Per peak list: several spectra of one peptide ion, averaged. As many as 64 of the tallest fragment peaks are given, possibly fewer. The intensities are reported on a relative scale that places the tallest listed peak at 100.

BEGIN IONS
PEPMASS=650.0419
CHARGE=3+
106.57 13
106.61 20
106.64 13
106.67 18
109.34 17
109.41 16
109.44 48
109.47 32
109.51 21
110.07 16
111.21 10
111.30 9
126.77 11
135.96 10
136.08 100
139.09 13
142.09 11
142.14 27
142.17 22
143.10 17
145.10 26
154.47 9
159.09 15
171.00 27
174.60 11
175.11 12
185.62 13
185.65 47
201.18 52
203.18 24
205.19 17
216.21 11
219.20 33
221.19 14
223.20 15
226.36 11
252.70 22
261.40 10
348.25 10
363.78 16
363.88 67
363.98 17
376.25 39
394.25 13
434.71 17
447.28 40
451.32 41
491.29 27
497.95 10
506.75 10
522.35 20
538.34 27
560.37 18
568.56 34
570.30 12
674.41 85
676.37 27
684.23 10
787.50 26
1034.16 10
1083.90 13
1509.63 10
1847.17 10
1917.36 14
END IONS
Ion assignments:
* 451.32 = y1
* 538.34 = y2
* 376.25 = b1
* 447.28 = b2
* 560.37 = b3
* 674.41 = b4
* 787.50 = b5
* 348.25 = a1
* 136.08 = immonium Y
Peptide call: (itraq8)-AALNLAYQNFSK(itraq8), confident, 99%
Theoretical neutral mass: 1947.1039 Da
Taxon: Arabidopsis thaliana
Order not fixed by the main ion series: A6-F10

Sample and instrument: Origin (species): Arabidopsis thaliana. Which fragmentation method? HCD.